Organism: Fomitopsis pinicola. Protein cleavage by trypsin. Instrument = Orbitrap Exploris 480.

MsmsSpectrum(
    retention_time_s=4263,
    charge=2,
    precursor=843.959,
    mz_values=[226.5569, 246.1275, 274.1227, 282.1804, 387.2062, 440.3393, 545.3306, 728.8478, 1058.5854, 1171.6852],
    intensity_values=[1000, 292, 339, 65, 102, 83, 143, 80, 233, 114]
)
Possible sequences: {"C(cam)LIELGLASNAPTTVK": "good"}
Mods: carbamidomethylation on C1; Matched intensity: 45%; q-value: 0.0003; Protein match: Vesicle tethering protein Uso1/P115-like head domain-containing protein (FOMPIDRAFT_1060413, S8EB10); Neutral mass: 1685.903 Da; Order not shown by the fragments: C1-L2, E4-L5, G6-A11, P12-K16
Peak assignments:
m/z 246.1275: a2+
m/z 274.1227: b2+
m/z 387.2062: b3+
m/z 545.3306: y5+
m/z 1058.5854: y11+